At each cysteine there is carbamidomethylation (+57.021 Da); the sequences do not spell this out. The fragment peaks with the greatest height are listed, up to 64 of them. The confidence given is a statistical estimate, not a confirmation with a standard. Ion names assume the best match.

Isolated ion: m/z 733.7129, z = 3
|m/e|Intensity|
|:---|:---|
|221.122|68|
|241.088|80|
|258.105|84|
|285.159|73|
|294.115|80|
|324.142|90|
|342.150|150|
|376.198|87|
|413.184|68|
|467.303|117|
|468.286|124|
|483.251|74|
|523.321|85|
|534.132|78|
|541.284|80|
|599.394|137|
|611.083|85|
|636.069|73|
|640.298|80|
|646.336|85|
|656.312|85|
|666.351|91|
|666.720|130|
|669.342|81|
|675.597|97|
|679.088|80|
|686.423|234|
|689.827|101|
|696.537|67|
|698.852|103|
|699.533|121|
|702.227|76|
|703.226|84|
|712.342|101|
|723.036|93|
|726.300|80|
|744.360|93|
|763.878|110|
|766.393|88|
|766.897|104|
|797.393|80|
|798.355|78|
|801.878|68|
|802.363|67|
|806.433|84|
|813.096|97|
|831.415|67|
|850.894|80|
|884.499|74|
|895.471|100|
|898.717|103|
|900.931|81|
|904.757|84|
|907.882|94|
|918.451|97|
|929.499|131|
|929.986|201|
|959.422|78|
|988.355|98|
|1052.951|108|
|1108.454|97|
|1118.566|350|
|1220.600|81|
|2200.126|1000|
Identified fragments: y10 = 1118.566, y18(2+) = 929.499, b3 = 342.150, b7 = 669.342, b8 = 766.393, b11(2+) = 541.284, b3-H2O = 324.142
Sequence: GFHAAGKPLAMCCISPVLAAK (weak)
Neutral mass: 2198.117 Da

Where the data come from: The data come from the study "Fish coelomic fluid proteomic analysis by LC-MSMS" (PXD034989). The protein sample was treated with trypsin for digestion. Measured on timsTOF Pro.